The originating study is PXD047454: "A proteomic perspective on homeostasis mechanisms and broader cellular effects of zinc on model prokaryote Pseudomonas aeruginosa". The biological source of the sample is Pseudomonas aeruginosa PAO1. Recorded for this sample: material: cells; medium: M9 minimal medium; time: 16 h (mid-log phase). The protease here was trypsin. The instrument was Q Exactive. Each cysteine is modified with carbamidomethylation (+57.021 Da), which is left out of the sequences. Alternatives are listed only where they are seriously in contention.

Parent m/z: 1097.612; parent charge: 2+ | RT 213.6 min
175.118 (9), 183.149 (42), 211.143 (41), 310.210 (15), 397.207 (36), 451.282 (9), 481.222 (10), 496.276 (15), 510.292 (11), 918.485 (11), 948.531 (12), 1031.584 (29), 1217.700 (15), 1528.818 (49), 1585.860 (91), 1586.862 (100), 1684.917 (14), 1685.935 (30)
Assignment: ADIPIVGPVDSVLTEMVAIVR
Chance of being right: 90%
Bond coverage: 8 of 20 | Source protein: Acetolactate synthase (ilvI, Q9HVA0) | Protein positions: 316-336 | Stretches of unproven order: A1-P4, P8-D10, S11-V12, T14-V20
Marked peaks: 175.12 (y1) | 918.49 (y8) | 1031.58 (y9) | 1217.70 (y11) | 1528.82 (y14) | 1585.86 (y15) | 1684.92 (y16) | 397.21 (b4) | 510.29 (b5) | 183.15 (IP-CO internal) | 211.14 (IP internal) | 310.21 (PIV internal) | 1586.86 (y15 iso1)